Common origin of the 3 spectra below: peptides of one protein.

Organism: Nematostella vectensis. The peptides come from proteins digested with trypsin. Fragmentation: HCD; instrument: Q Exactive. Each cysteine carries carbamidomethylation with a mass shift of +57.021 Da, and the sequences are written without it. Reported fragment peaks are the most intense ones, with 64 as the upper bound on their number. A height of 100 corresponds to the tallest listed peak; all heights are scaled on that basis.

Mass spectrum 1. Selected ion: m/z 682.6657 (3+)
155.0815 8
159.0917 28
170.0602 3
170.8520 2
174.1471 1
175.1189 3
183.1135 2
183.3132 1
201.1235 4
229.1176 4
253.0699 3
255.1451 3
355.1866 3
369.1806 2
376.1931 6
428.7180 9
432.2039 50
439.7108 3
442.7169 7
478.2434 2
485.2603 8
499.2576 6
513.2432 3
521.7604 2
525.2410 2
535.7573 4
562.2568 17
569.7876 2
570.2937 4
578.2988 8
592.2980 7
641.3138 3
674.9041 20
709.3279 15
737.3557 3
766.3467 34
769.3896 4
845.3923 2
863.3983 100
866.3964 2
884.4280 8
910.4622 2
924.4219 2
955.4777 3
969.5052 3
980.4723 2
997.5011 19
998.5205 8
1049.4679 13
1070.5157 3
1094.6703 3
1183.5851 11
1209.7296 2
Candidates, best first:
- LDKNEHFLWPGFGENSR | 99%
Assignments: 155.0815 -> internal PG; 159.0917 -> Imm-W; 175.1189 -> y1; 201.1235 -> a2; 229.1176 -> b2; 369.1806 -> b6 2+; 376.1931 -> y3; 432.2039 -> y8 2+; 442.7169 -> b7 2+; 499.2576 -> b8 2+; 525.2410 -> y9 2+; 562.2568 -> y5; 592.2980 -> b9 2+; 709.3279 -> y6; 737.3557 -> b6; 766.3467 -> y7; 845.3923 -> y14 2+; 863.3983 -> y8; 884.4280 -> b7; 980.4723 -> b8-NH3; 997.5011 -> b8; 1049.4679 -> y9; 1183.5851 -> b9

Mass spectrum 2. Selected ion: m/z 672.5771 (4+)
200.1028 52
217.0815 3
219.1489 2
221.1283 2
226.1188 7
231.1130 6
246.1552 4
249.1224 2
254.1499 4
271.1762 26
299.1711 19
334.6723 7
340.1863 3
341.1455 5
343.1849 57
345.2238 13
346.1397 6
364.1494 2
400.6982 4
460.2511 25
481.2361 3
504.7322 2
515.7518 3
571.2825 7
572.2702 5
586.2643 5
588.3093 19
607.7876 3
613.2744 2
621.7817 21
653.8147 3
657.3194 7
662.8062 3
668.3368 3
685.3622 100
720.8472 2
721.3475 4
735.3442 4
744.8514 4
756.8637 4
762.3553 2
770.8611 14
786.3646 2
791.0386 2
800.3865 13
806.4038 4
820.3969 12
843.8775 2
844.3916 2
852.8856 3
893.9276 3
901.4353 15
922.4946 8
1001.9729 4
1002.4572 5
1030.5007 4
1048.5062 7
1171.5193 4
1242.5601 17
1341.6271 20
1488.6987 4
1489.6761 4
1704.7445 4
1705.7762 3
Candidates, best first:
- GAAVPLEKHENCYAVFTDPQDVAR | 99%
Assignments: 200.1028 -> b3; 217.0815 -> internal TD; 221.1283 -> internal FT-CO; 226.1188 -> internal PQ; 231.1130 -> internal FT-H2O; 246.1552 -> y2; 249.1224 -> internal FT; 271.1762 -> a4; 299.1711 -> b4; 334.6723 -> y6-NH3 2+; 340.1863 -> internal PLE; 341.1455 -> internal DPQ; 343.1849 -> y6 2+; 345.2238 -> y3; 346.1397 -> internal FTD-H2O; 364.1494 -> internal FTD; 400.6982 -> y7 2+; 460.2511 -> y4; 515.7518 -> y9-H2O 2+; 571.2825 -> y5-NH3; 588.3093 -> y5; 653.8147 -> b12 2+; 668.3368 -> y6-NH3; 685.3622 -> y6; 735.3442 -> b13 2+; 762.3553 -> b14-NH3 2+; 770.8611 -> b14 2+; 800.3865 -> y7; 820.3969 -> b15 2+; 893.9276 -> b16 2+; 901.4353 -> y8; 1001.9729 -> b18 2+; 1030.5007 -> y9-H2O; 1048.5062 -> y9

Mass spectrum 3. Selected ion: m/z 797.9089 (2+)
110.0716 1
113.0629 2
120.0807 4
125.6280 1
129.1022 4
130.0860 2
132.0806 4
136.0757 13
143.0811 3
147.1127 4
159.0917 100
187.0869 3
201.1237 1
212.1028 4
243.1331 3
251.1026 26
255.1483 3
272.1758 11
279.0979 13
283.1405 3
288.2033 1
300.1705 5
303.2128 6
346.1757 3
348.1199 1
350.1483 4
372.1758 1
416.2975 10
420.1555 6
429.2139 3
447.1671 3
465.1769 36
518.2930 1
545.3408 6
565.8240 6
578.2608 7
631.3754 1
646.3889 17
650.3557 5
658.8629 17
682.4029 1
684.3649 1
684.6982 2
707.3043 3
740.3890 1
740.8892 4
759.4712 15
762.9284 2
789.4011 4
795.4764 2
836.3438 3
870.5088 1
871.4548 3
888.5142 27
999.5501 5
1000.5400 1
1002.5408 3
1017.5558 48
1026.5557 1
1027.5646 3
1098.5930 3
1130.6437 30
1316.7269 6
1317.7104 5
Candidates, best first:
- DYWLEELTELRK | 99%
Assignments: 129.1022 -> y1-H2O; 130.0860 -> y1-NH3; 136.0757 -> Imm-Y; 147.1127 -> y1; 159.0917 -> Imm-W; 243.1331 -> internal LE; 251.1026 -> a2; 272.1758 -> internal WL-CO; 279.0979 -> b2; 300.1705 -> internal WL; 303.2128 -> y2; 350.1483 -> internal YW; 372.1758 -> internal LEE; 416.2975 -> y3; 429.2139 -> internal WLE; 447.1671 -> b3-H2O; 465.1769 -> b3; 545.3408 -> y4; 565.8240 -> y9 2+; 578.2608 -> b4; 646.3889 -> y5; 650.3557 -> y10-NH3 2+; 658.8629 -> y10 2+; 707.3043 -> b5; 740.3890 -> y11 2+; 759.4712 -> y6; 789.4011 -> precursor-NH3 2+; 836.3438 -> b6; 870.5088 -> y7-H2O; 888.5142 -> y7; 999.5501 -> y8-H2O; 1017.5558 -> y8; 1130.6437 -> y9; 1316.7269 -> y10

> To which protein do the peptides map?
phosphoenolpyruvate carboxykinase (GTP) (NEMVEDRAFT_v1g166166, A7S416).

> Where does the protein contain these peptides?
GAAVPLEKHENCYAVFTDPQDVAR (55-78), LDKNEHFLWPGFGENSR (511-527), DYWLEELTELRK (579-590).

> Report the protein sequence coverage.
9% (53 of 619 residues).